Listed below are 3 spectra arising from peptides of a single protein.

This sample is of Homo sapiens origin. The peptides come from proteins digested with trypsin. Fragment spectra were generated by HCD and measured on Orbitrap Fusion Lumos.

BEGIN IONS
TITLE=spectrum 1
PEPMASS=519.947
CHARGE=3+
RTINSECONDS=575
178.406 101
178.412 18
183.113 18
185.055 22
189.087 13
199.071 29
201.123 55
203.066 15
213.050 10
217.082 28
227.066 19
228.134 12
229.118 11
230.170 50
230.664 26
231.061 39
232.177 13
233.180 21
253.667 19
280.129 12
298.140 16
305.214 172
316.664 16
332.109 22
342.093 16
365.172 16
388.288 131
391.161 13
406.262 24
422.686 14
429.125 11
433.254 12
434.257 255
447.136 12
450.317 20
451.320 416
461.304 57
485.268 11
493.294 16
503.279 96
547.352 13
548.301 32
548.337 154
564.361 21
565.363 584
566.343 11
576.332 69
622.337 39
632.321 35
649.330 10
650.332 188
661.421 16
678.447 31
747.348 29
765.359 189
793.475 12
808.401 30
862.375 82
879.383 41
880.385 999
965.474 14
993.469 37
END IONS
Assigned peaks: 189.09 = int SE-CO | 199.07 = int SE-H2O | 201.12 = int DL-CO | 203.07 = int DD-CO | 217.08 = int SE | 228.13 = int LN | 229.12 = int DL | 231.06 = int DD | 305.21 = tag ion | 332.11 = int SED | 406.26 = a1 | 434.26 = b1 | 447.14 = int SEDD | 451.32 = y1 | 493.29 = a2 | 503.28 = b2-H2O | 547.35 = y2-H2O | 548.34 = y2-NH3 | 565.36 = y2 | 622.34 = a3 | 632.32 = b3-H2O | 650.33 = b3 | 661.42 = y3-NH3 | 678.45 = y3 | 747.35 = b4-H2O | 765.36 = b4 | 793.48 = y4 | 862.38 = b5-H2O | 880.39 = b5 | 965.47 = a6 | 993.47 = b6
Match: (tmtpro)-ESEDDLNK(tmtpro)
Estimated confidence: confident
Next best: nothing close

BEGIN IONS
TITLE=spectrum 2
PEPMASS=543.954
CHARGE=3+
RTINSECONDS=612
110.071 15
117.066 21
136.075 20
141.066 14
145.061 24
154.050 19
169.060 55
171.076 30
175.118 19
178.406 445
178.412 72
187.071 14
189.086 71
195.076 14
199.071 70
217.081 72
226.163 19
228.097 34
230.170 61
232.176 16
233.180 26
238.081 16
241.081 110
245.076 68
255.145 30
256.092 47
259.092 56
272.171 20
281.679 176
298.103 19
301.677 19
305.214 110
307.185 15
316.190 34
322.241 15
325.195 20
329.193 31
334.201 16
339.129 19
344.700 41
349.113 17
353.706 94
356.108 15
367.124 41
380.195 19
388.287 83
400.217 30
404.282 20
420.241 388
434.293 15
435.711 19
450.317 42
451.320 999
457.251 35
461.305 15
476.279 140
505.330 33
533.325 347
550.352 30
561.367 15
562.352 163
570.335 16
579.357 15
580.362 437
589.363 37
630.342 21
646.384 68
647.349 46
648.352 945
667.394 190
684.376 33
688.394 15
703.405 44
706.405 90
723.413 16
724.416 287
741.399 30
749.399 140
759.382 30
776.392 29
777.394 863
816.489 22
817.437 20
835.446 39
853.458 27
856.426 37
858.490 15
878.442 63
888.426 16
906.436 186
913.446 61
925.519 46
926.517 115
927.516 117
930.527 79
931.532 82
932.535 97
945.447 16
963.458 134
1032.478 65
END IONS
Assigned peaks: 117.07 = int GS-CO | 145.06 = int GS | 169.06 = int EG-H2O | 187.07 = int EG | 189.09 = int SE-CO | 199.07 = int SE-H2O | 217.08 = int SE | 226.16 = y1++ | 241.08 = int EE-H2O | 245.08 = int DE | 259.09 = int EE | 281.68 = y2-H2O++ | 305.21 = tag ion | 325.20 = y3-H2O++ | 334.20 = y3++ | 353.71 = y4-H2O++ | 420.24 = b1 | 434.29 = y1-NH3 | 451.32 = y1 | 505.33 = a2 | 533.33 = b2 | 562.35 = y2-H2O | 580.36 = y2 | 630.34 = b3-H2O | 648.35 = b3 | 667.39 = y3 | 706.41 = y4-H2O | 724.42 = y4 | 749.40 = a4 | 759.38 = b4-H2O | 777.39 = b4 | 835.45 = y5-H2O | 853.46 = y5 | 878.44 = a5 | 888.43 = b5-H2O | 906.44 = b5 | 945.45 = b6-H2O | 963.46 = b6 | 1032.48 = b7-H2O
Match: (tmtpro)-DLDEEGSEK(tmtpro)
Estimated confidence: confident
Next best: nothing close

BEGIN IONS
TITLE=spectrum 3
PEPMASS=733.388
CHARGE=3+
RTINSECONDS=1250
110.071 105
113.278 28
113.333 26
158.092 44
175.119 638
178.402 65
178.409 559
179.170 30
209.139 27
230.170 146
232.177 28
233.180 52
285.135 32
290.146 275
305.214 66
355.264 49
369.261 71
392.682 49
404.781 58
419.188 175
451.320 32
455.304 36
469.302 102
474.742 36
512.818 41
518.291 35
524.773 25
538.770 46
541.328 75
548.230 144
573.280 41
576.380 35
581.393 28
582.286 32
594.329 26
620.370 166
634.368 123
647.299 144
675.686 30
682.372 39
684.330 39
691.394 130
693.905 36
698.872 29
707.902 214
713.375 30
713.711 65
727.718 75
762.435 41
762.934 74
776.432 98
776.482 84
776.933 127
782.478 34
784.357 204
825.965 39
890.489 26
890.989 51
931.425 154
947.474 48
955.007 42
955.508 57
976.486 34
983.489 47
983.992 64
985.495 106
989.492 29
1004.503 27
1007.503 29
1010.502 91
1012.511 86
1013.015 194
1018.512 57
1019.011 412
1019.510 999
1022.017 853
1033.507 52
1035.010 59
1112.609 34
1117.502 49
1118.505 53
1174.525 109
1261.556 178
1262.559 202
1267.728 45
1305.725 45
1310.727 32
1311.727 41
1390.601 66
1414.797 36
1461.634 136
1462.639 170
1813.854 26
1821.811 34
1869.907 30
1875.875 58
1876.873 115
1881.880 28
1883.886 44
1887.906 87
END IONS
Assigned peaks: 110.07 = immonium H | 158.09 = y1-NH3 | 175.12 = y1 | 290.15 = y2 | 305.21 = tag ion | 369.26 = b1++ | 392.68 = y6++ | 404.78 = b2++ | 419.19 = y3 | 469.30 = b3++ | 512.82 = b4++ | 541.33 = b5++ | 548.23 = y4 | 634.37 = b6++ | 647.30 = y5 | 707.90 = b7++ | 727.72 = precursor-NH3+++ | 776.43 = b8++ | 776.93 = b8++ isotope | 784.36 = y6 | 825.97 = b9++ | 890.49 = b10++ | 890.99 = b10++ isotope | 931.43 = y7 | 955.01 = b11++ | 955.51 = b11++ isotope | 1117.50 = y8 | 1118.51 = y8 isotope | 1174.53 = y9 | 1261.56 = y10 | 1262.56 = y10 isotope | 1267.73 = b6 | 1390.60 = y11 | 1414.80 = b7 | 1461.63 = y12 | 1462.64 = y12 isotope
Match: (tmtpro)-K(tmtpro)AESGWFHVEEDR
Estimated confidence: confident
Next best: nothing close

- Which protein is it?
  17S U2 SnRNP complex component HTATSF1 (HTATSF1, O43719).

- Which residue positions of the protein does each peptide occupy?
  KAESGWFHVEEDR (119-131), ESEDDLNK (520-527), DLDEEGSEK (573-581).

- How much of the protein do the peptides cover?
  That is 30 of 755 residues, so 4%.